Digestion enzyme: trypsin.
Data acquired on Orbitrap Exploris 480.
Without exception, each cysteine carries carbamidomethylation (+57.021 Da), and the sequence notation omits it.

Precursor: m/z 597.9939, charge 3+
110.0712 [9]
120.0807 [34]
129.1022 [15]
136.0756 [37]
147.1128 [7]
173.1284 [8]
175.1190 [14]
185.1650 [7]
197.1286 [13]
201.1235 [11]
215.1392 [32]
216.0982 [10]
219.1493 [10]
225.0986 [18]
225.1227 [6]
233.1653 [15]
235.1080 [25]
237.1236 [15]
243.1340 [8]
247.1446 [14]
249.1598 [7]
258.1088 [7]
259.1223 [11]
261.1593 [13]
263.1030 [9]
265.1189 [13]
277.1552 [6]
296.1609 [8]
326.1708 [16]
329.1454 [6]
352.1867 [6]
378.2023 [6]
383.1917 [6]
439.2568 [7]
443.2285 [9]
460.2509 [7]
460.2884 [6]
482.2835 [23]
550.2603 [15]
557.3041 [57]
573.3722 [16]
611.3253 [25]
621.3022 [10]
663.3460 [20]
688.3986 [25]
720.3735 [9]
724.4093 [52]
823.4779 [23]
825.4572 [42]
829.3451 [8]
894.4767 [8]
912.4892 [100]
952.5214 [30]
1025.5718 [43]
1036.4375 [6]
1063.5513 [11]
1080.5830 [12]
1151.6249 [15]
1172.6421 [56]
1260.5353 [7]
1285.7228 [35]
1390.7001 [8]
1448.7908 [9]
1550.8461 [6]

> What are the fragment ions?
y(1) +R 175.1190, y(4) +SVV 460.2884, y(5) +L 573.3722, y(6) +D 688.3986, y(7) +H 825.4572, y(8) +S 912.4892, y(9) +I 1025.5718, y(10) +F 1172.6421, y(11) +L 1285.7228, y(12) +Y 1448.7908, b(2) +EL 243.1340, y(8)-H2O 894.4767, b(2)-H2O 225.1227, b(3)-H2O 326.1708, a(2) 215.1392, int IS-CO 173.1284, int IS 201.1235, int SH 225.0986, int LF-CO 233.1653, int TY-CO 237.1236, int YL-CO 249.1598, int LF 261.1593, int TY 265.1189, int YL 277.1552, int LTY 378.2023, immonium H 110.0712, immonium F 120.0807, immonium Y 136.0756

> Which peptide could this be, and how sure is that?
- ELTYLFISHDLSVVR	99%

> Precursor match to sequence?
m/z calculated: 597.9928. Resulting error: +1.8 ppm.

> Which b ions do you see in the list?
b2.

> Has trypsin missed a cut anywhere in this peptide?
None present.

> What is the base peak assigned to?
Ion y(8) is the peak at m/z 912.4892: the last 8 residues (SHDLSVVR), charge 1+.